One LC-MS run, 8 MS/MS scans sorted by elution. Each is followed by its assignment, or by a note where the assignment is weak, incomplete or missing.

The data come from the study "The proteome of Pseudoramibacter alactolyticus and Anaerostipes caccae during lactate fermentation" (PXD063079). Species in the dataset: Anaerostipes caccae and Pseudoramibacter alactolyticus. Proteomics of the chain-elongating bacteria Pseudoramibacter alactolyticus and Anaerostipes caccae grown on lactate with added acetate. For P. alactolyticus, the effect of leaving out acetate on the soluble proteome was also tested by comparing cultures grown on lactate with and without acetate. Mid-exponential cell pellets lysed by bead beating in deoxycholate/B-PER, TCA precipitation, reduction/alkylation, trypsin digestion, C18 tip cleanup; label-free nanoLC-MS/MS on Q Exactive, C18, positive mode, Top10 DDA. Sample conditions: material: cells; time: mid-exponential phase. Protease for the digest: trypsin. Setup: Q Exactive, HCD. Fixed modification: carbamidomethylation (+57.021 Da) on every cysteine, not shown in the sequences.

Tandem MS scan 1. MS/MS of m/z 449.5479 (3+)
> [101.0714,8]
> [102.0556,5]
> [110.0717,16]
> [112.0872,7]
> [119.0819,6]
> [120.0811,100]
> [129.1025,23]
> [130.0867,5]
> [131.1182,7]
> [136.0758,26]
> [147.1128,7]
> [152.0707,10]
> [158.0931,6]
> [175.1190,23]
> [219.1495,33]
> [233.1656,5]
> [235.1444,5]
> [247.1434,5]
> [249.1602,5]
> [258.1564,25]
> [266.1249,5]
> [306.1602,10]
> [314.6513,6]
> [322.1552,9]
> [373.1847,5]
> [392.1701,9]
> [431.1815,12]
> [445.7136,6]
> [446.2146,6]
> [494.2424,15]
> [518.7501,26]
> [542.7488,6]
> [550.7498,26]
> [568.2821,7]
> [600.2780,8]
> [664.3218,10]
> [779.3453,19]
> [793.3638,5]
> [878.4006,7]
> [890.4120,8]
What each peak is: 175.1190 -> y1 +R | 322.1552 -> y2 +M[+15.9949] | 550.7498 -> y9++ | 600.2780 -> y10++ +V | 247.1434 -> b2 +FV | 158.0931 -> y1-NH3 | 258.1564 -> y2-CH4SO | 373.1847 -> y3-CH4SO | 518.7501 -> y9-CH4SO++ | 568.2821 -> y10-CH4SO++ | 219.1495 -> a2 | 110.0717 -> imm. H | 112.0872 -> imm. R-NH3 | 120.0811 -> imm. F
Likeliest peptide: FVTDRPGHDM[+15.9949]R - 0.50

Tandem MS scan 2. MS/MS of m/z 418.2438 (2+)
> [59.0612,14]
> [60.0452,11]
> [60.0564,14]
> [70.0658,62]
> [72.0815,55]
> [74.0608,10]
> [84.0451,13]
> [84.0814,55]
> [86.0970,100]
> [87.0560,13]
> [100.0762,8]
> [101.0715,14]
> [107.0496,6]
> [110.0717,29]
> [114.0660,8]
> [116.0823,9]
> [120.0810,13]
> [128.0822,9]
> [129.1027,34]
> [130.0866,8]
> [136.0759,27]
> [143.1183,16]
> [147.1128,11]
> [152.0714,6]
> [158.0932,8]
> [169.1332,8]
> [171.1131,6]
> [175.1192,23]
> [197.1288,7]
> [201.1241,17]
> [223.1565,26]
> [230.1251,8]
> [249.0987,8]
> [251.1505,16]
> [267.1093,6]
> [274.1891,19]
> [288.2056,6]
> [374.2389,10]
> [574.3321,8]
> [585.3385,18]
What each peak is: no assignments
Likeliest peptide: not identified

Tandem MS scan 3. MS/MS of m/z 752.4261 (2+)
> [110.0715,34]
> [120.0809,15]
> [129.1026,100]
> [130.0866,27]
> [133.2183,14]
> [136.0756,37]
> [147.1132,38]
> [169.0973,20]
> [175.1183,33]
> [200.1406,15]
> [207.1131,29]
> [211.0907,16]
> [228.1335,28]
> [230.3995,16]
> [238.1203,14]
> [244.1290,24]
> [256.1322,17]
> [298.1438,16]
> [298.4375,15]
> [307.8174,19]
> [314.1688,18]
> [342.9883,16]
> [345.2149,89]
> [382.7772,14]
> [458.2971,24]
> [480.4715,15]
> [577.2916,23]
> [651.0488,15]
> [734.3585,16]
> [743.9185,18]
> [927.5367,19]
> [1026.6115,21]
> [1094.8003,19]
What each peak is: 147.1132 -> y1 +K | 345.2149 -> y3 +PT | 458.2971 -> y4 +L | 927.5367 -> y8 | 1026.6115 -> y9 +V | 577.2916 -> b5 | 129.1026 -> y1-H2O | 130.0866 -> y1-NH3 | 207.1131 -> a2 | 743.9185 -> parent-NH3++ | 136.0756 -> imm. Y
Likeliest peptide: AYDKVQEIVLPTK - 0.85
Calculated monoisotopic mass: 1502.8344 Da; Matched intensity: 51%

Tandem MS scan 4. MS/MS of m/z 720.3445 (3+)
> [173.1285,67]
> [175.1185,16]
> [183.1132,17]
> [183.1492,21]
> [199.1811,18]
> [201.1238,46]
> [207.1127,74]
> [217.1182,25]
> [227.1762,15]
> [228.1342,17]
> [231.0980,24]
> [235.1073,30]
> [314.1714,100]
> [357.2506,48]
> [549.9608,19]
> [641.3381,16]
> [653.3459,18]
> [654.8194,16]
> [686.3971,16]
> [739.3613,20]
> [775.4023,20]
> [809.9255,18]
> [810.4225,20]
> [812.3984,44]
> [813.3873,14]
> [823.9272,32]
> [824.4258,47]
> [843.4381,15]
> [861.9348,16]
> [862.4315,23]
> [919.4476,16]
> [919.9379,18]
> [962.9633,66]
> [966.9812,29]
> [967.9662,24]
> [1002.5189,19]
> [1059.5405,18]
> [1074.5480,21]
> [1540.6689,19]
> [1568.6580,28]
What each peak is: 357.2506 -> y3 +PLK | 812.3984 -> y14++ | 861.9348 -> y15++ +V | 919.4476 -> y16++ +D | 962.9633 -> y17++ +S | 235.1073 -> b2 +AY | 207.1127 -> a2 | 862.4315 -> y15++ 13C
Likeliest peptide: AYSDVFGDRYYGSYSAPLK - 0.90
Calculated monoisotopic mass: 2158.0007 Da; Matched intensity: 28%

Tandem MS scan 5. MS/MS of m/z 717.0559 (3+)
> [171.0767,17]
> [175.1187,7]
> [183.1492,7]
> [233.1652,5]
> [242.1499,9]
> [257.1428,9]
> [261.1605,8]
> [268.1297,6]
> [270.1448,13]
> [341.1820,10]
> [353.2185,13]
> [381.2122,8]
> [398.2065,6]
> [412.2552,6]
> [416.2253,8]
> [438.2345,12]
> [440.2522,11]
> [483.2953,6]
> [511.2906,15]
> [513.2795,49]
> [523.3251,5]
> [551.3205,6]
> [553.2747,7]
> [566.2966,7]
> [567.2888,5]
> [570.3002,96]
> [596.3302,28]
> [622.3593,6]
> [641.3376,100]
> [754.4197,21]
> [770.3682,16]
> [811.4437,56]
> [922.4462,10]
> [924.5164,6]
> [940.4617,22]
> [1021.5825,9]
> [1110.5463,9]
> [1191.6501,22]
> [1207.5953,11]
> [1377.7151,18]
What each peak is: no assignments
Likeliest peptide: no confident match

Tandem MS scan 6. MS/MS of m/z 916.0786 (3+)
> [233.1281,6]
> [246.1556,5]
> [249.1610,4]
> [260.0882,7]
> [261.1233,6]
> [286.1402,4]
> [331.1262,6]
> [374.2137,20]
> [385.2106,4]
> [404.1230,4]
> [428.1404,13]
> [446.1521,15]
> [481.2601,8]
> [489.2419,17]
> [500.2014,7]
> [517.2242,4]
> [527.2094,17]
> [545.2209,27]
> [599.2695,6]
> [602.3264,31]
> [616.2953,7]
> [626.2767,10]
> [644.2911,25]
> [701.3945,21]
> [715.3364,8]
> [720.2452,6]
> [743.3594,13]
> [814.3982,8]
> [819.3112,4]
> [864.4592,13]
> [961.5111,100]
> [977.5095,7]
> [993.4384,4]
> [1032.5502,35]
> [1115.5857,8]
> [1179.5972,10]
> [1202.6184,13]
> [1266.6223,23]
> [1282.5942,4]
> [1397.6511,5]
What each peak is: no assignments
Likeliest peptide: none found

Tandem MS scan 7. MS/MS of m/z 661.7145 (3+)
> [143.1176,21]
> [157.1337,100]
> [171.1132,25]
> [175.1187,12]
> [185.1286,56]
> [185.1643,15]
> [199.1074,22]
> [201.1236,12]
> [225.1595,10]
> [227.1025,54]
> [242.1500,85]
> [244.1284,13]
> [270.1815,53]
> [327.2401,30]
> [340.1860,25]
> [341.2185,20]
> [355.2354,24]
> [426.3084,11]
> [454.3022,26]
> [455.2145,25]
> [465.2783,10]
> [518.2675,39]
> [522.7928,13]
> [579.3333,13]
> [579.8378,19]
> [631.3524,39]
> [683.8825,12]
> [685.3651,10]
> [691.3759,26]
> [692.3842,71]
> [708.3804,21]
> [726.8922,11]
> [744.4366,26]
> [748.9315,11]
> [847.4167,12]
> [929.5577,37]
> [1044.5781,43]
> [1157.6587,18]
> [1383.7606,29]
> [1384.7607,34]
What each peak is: no assignments
Likeliest peptide: unknown

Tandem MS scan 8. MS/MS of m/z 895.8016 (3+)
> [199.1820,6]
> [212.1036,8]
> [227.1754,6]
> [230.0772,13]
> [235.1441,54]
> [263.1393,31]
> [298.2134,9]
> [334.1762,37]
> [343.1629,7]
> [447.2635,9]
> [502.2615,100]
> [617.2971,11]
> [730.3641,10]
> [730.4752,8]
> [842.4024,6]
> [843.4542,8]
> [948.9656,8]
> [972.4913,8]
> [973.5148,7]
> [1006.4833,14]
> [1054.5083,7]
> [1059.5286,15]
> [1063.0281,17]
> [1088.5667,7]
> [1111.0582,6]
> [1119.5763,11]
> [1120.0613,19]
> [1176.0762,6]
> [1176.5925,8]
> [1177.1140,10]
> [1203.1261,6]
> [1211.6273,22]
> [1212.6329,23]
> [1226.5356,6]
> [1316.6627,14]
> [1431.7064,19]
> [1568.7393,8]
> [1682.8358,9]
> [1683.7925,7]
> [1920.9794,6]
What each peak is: no assignments
Likeliest peptide: no reliable match